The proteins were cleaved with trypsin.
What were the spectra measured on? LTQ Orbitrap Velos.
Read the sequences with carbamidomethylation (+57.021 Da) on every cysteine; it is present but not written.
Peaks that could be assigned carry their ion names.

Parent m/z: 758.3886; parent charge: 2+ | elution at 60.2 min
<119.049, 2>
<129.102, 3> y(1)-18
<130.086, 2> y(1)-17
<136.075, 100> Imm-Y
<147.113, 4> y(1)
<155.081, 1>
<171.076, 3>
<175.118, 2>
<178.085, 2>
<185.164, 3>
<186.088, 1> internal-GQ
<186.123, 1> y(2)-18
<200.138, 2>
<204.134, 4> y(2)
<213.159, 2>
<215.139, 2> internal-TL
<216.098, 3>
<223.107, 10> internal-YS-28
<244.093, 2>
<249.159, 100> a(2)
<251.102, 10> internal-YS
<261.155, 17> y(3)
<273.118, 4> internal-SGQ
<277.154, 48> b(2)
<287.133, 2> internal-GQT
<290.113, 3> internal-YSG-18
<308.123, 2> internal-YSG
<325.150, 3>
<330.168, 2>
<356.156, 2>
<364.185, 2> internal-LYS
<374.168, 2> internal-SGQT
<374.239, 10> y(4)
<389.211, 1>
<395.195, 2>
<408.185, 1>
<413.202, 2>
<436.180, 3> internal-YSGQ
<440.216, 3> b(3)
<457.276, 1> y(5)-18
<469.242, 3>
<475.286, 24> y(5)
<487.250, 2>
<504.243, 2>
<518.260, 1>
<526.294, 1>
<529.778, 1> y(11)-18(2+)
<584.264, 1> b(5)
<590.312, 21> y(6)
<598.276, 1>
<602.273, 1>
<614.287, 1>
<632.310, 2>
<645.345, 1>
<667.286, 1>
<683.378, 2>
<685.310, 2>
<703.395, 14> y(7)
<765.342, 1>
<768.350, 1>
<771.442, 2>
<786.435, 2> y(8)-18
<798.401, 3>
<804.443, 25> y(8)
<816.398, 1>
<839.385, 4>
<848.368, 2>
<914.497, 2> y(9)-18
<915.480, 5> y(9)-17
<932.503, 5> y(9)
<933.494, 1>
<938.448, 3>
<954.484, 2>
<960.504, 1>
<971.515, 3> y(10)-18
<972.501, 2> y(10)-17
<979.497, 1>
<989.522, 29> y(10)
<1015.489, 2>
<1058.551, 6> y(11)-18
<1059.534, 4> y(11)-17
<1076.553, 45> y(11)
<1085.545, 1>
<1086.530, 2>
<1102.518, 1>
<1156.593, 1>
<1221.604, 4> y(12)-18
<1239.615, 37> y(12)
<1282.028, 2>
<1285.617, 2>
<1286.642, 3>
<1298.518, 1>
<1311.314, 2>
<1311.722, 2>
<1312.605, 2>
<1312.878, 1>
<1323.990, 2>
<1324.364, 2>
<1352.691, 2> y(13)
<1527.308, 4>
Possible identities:
1. YLYSGQTLDTLGGK (confidence 99%)
Modifications: none | Molecular formula: C68H106N16O23 | Precursor mass error: +0.6 ppm | Intensity explained: 84% | Backbone bonds with an ion: 13 of 13 | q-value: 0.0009 | Observed mass: 1514.763 Da | Residues the ladder does not order: none